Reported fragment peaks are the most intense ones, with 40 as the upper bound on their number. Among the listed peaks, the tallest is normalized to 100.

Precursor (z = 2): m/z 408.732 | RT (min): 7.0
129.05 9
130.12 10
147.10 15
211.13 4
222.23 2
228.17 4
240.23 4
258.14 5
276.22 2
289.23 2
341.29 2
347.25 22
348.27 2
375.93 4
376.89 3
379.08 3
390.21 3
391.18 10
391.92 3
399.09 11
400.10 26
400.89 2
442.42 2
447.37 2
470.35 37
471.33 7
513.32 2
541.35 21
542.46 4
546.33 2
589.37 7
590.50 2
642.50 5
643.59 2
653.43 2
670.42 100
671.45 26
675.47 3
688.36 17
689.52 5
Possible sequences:
#1 ARLEAEK (0.98)
Mods: none
Chemical formula: C34H61N11O12
Monoisotopic mass: 815.4501 Da
Bond coverage: 5 of 6
From protein: Small ribosomal subunit protein bS16 (rpsP, Q9RQ15)
Protein positions: 131-137
Species: Bacteroides thetaiotaomicron
Order not shown by the fragments: A1-R2
Peak identities: 670.42 [b6]; 470.35 [b4]; 671.45 [b6 isotope]; 400.10 [parent-H2O++]; 347.25 [y3]; 541.35 [b5]; 147.10 [y1]; 130.12 [y1-NH3]; 471.33 [b4 isotope]; 589.37 [y5]; 258.14 [y2-H2O]; 642.50 [a6]; 542.46 [b5 isotope]; 211.13 [b2-NH3]; 228.17 [b2]; 442.42 [a4]; 276.22 [y2]; 341.29 [b3]; 590.50 [y5 isotope]

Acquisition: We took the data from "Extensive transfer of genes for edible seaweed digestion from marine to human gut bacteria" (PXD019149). The sample under study is from Bacteroides thetaiotaomicron. Sample conditions: strain: 3731. Digestion was done with trypsin. Fragment spectra were generated by CID and measured on LTQ Orbitrap Classic. MS2 resolution: low (0.5 m/z tolerance).